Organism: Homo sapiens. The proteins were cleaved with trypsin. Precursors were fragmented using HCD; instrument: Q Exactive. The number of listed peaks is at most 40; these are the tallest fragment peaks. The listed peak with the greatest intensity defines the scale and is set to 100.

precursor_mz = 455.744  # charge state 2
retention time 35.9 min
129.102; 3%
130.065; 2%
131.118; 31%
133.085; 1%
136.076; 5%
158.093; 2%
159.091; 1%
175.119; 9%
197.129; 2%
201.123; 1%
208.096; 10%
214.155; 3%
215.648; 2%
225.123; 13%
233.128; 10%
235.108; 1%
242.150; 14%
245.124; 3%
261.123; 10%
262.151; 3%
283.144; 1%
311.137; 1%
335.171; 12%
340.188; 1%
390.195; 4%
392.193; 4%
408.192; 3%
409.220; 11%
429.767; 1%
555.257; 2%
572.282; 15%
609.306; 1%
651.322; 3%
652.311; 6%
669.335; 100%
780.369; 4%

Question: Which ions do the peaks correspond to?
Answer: 175.119 (y1), 262.151 (y2), 409.220 (y3), 572.282 (y4), 669.335 (y5), 335.171 (y5^2), 242.150 (b2), 158.093 (y1-NH3), 245.124 (y2-NH3), 392.193 (y3-NH3), 555.257 (y4-NH3), 651.322 (y5-H2O), 652.311 (y5-NH3), 780.369 (y6-NH3), 390.195 (y6-H2O^2), 225.123 (b2-NH3), 214.155 (a2), 233.128 (internal-PY-CO), 235.108 (internal-FS), 261.123 (internal-PY), 283.144 (internal-YF-CO), 311.137 (internal-YF), 408.192 (internal-PYF), 136.076 (imm(Y))

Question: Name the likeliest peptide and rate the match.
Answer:
* LQPYFSR, 99%

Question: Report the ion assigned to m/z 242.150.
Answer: The peak at m/z 242.150 comes from b2, that is, the first 2 residues (LQ), charge 1+.

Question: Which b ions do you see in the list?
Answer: b2.

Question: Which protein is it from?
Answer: Gamma-crystallin B (CRYGB, P07316), residues 26 to 32 (not unique: other genes encoding it, 1).

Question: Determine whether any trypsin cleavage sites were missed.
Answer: None were missed.